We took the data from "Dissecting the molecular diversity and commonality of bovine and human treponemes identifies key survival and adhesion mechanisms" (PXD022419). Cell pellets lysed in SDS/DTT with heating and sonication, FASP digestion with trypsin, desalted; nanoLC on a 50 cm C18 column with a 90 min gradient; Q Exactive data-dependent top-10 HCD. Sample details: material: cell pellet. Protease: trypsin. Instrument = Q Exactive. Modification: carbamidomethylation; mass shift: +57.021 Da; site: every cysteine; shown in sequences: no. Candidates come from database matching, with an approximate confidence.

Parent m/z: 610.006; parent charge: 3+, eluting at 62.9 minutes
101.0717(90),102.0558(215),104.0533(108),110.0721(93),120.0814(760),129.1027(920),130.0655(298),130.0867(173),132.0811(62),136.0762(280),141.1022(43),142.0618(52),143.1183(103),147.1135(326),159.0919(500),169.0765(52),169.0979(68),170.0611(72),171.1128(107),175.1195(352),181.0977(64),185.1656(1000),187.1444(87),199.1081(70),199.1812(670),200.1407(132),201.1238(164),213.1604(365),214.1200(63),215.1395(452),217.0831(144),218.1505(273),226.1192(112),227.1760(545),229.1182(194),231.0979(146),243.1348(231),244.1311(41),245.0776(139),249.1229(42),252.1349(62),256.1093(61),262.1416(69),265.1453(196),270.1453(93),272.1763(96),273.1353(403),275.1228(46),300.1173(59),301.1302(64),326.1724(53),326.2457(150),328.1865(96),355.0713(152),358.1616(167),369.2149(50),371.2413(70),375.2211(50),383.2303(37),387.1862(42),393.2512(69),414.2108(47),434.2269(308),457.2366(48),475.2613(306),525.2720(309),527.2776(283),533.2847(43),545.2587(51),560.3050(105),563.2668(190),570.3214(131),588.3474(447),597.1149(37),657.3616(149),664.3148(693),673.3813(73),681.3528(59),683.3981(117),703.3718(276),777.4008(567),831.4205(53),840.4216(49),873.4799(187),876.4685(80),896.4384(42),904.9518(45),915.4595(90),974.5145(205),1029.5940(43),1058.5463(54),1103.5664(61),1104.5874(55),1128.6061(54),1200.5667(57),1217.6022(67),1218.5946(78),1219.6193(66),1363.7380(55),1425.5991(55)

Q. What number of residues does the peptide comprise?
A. Number of residues: 17.

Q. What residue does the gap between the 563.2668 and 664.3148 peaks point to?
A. The interval measures 101.0480 and matches threonine (T), residue mass 101.0477.

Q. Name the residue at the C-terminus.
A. Lysine, written K.

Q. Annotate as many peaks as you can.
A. {"102.0558": "E immonium", "129.1027": "y1-H2O", "130.0867": "y1-NH3", "147.1135": "y1", "199.1812": "a2", "200.1407": "y2-H2O", "201.1238": "y2-NH3", "218.1505": "y2", "227.1760": "b2", "252.1349": "internal PTA-H2O", "270.1453": "internal PTA", "273.1353": "y5-H2O 2+", "326.2457": "b3", "328.1865": "internal VLD", "358.1616": "internal LDE", "369.2149": "internal PTAV", "434.2269": "y4", "545.2587": "y5-H2O", "563.2668": "y5", "664.3148": "y6", "683.3981": "b6", "777.4008": "y7", "876.4685": "y8"}

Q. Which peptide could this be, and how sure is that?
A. ILVLDEPTAVLTESEAK
Confidence: high
Probable second peptide in the scan: IVNWLEEGFKNETGIDLGKDR (4+), giving y1 175.1195, b2 213.1604, y4 475.2613, y5 588.3474, y6 703.3718, y8 873.4799, y10 1103.5664